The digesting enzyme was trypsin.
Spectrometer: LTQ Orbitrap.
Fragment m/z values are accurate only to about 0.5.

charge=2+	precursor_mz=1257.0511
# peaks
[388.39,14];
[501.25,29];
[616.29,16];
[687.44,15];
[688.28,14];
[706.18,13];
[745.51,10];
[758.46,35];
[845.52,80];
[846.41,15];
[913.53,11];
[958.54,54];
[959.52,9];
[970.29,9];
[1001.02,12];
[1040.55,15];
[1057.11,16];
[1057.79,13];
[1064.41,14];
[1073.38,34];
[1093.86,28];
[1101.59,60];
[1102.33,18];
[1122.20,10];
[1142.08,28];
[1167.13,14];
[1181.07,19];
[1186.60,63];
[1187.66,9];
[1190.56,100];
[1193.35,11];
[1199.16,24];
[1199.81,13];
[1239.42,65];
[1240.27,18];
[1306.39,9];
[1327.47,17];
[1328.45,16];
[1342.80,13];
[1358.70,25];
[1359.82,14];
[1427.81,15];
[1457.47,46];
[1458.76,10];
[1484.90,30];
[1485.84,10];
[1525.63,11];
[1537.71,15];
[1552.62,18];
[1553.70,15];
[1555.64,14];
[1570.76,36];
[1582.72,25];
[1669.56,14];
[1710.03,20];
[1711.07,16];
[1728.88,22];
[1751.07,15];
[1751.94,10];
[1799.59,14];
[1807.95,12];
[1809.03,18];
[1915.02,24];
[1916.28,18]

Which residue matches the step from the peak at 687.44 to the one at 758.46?
Observed difference: 71.02. Matching residue: alanine (A). Residue mass: 71.04.

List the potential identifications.
#1 GGVGGSGSM(ox)GPAGS(ph)GDLDISAADIVNR | 0.99

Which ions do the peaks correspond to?
y4: 501.25
y5 +D: 616.29
y6 +A: 687.44
y7 +A: 758.46
y8 +S: 845.52
y9 +I: 958.54
y11 +LD: 1186.60
y13 +GD: 1358.70
y14 +S(ph): 1525.63
y15 +G: 1582.72
y18 +GPA: 1807.95
y23^2+: 1122.20
b9: 706.18
b16: 1327.47
b18 +LD: 1555.64
y14-98: 1427.81
y21-98^2+: 1001.02
y24-98^2+: 1101.59
b12-18: 913.53
b18-98: 1457.47
b19-98: 1570.76
b21-98: 1728.88
y10 or y23-98^2+: 1073.38
y8 13C: 846.41
y9 13C: 959.52
y11 13C: 1187.66
b16 13C: 1328.45
y13 13C: 1359.82

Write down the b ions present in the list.
b9, b16 and b18.

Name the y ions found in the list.
y4, y5, y6, y7, y8, y9, y11, y13, y14, y15, y18 and y23.

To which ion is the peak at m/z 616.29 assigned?
m/z 616.29 = y5; the last 5 residues (DIVNR), charge 1+.